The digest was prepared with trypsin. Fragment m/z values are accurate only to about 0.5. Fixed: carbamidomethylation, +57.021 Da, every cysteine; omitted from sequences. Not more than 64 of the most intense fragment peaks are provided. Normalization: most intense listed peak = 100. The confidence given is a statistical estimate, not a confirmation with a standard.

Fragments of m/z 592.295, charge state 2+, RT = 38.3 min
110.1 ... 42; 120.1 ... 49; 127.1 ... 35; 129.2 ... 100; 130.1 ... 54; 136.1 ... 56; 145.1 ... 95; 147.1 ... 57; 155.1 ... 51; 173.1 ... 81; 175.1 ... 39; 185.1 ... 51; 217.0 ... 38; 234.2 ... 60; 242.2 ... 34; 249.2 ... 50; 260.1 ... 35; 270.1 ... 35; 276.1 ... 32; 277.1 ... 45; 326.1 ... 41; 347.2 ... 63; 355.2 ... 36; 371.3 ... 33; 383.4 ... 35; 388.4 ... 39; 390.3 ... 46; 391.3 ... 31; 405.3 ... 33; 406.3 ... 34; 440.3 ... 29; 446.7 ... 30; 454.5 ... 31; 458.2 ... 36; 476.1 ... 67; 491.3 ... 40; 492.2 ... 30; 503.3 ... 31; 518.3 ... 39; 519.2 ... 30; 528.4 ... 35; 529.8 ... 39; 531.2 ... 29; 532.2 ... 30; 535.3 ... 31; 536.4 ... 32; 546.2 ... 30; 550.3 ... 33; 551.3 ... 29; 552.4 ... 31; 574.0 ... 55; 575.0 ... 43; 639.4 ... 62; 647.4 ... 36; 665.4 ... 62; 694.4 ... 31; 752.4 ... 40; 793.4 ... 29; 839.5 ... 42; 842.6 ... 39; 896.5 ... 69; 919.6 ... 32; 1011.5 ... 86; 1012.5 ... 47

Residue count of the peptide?
The peptide is 11 residues long.

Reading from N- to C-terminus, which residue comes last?
Lysine, i.e. K.

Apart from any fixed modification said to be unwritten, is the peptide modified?
No reportable modification.

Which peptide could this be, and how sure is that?
ATDGSLYEISK (confidence 99%)

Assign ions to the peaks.
  147.1 y1
  234.2 y2
  347.2 y3
  639.4 y5
  752.4 y6
  839.5 y7
  896.5 y8
  1011.5 y9
  173.1 b2
  129.2 y1-H2O
  155.1 b2-H2O
  270.1 b3-H2O
  145.1 a2
  260.1 a3
  136.1 imm. Y
  1012.5 y9 iso1